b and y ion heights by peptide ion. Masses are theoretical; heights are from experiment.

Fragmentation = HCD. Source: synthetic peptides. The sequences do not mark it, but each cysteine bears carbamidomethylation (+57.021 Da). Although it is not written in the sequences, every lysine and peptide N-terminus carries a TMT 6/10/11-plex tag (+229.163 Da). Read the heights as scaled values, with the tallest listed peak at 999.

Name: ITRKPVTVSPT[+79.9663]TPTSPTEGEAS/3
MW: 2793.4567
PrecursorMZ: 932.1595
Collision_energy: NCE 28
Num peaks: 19
106.050 50 y1
177.087 220 y2
343.254 80 b1
479.334 210 b4(2+)
577.395 150 b6(2+)
627.919 140 b7(2+)
677.453 380 b8(2+)
690.294 120 y7
720.969 999 b9(2+)
777.326 30 y8
860.002 859 b11(2+)
910.526 999 b12(2+)
975.427 80 y10
1009.576 460 b14(2+)
1053.092 909 b15(2+)
1101.619 30 b16(2+)
1245.174 150 b19(2+)
1309.696 110 b20(2+)
1440.930 150 b9

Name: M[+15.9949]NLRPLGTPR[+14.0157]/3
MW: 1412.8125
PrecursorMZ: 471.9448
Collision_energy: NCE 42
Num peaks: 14
189.135 380 y1
286.187 180 y2
327.700 130 y6(2+)
377.206 50 b1
380.720 20 b4(2+)
387.235 40 y3
405.751 50 y7(2+)
444.257 440 y4
462.293 50 y8(2+)
491.249 100 b2
514.300 20 b7(2+)
519.314 400 y9(2+)
604.333 30 b3
654.393 999 y6

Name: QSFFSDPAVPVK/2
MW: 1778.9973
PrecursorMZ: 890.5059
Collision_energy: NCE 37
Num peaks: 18
358.229 240 b1
376.276 370 y1
445.261 160 b2
475.344 40 y2
572.397 999 y3
592.329 170 b3
671.465 90 y4
739.398 130 b4
742.502 10 y5
826.430 70 b5
839.555 300 y6
941.457 579 b6
954.582 10 y7
1038.509 30 b7
1041.614 20 y8
1109.547 180 b8
1208.615 120 b9
1422.783 10 y11

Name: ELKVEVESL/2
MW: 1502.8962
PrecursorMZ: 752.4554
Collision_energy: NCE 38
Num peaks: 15
132.102 40 y1
219.134 70 y2
359.213 190 b1
464.815 180 b4(2+)
472.297 80 b2
529.337 999 b5(2+)
578.871 340 b6(2+)
643.392 569 b7(2+)
686.908 210 b8(2+)
829.555 30 b3
928.623 20 b4
1032.614 30 y7
1057.666 40 b5
1145.698 40 y8
1156.734 10 b6

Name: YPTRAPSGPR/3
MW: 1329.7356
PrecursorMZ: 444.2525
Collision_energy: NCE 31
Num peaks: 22
175.119 270 y1
257.143 440 y5(2+)
272.172 40 y2
292.661 50 y6(2+)
329.193 100 y3
370.712 60 y7(2+)
374.221 699 b4(2+)
393.234 659 b1
409.740 150 b5(2+)
416.225 260 y4
421.236 20 y8(2+)
458.266 20 b6(2+)
469.762 500 y9(2+)
490.286 20 b2
501.782 170 b7(2+)
513.278 999 y5
530.293 959 b8(2+)
578.819 250 b9(2+)
584.315 559 y6
591.334 170 b3
938.517 10 y9
1059.578 20 b8

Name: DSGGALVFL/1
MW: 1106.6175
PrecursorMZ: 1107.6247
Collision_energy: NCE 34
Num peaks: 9
279.170 20 y2
345.197 220 b1
432.229 100 b2
489.251 90 b3
546.272 280 b4
617.309 999 b5
730.393 989 b6
829.462 480 b7
976.530 100 b8

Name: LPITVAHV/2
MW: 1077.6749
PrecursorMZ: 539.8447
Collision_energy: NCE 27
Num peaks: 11
255.145 749 y2
326.182 210 y3
343.254 230 b1
425.251 30 y4
481.305 959 b7(2+)
526.298 30 y5
553.391 50 b3
654.439 150 b4
736.435 110 y7
753.507 270 b5
824.544 999 b6

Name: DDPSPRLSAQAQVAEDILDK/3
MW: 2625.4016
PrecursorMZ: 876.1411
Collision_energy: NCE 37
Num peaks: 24
345.197 150 b1
376.276 529 y1
449.235 10 b6(2+)
460.224 999 b2
491.303 150 y2
604.387 160 y3
644.309 60 b4
648.841 50 b10(2+)
684.359 50 b11(2+)
717.471 130 y4
748.389 190 b12(2+)
797.923 80 b13(2+)
832.498 70 y5
833.442 50 b14(2+)
897.963 30 b15(2+)
943.531 10 y15(2+)
955.476 150 b16(2+)
961.540 50 y6
1012.018 20 b17(2+)
1032.578 90 y7
1084.100 220 y18(2+)
1126.074 30 b19(2+)
1131.646 30 y8
1141.613 10 y19(2+)

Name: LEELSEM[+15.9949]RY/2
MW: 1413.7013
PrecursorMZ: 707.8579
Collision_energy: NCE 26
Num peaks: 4
485.218 500 y3
617.321 250 b8(2+)
714.424 250 b4
930.498 999 b6